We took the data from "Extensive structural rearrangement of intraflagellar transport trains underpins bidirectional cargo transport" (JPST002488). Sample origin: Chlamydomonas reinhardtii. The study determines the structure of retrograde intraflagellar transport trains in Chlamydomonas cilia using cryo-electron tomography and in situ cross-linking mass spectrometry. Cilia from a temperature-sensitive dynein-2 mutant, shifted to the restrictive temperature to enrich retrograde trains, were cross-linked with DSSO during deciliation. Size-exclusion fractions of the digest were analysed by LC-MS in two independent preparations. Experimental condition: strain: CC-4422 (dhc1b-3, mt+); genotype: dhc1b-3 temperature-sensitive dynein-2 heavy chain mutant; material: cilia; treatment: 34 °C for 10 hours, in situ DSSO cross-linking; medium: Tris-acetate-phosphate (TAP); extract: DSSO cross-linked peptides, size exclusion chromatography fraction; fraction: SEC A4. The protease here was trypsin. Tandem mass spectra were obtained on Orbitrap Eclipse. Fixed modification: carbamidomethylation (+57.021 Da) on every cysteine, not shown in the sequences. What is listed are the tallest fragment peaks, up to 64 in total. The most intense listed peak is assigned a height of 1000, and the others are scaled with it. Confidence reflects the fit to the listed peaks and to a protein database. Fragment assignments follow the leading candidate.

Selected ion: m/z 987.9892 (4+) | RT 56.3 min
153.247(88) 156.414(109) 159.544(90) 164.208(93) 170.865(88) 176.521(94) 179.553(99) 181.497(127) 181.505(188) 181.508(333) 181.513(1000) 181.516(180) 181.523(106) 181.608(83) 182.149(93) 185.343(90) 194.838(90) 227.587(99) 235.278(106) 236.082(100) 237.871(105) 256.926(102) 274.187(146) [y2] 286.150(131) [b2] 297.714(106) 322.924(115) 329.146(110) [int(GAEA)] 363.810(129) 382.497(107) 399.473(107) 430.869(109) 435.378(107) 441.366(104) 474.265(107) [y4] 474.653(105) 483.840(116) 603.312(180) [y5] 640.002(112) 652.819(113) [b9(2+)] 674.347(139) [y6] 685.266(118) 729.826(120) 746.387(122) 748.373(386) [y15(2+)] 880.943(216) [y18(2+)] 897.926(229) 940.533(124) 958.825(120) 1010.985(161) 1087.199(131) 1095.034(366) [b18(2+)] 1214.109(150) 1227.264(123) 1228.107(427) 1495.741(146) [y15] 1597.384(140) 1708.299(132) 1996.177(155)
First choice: REWREWLTM(+15.99)FVAGDPQLGPPAPPVGAEAEAAEAEVR
Certainty: 0.60
Other candidates: none found
Precursor neutral mass: 3947.928 Da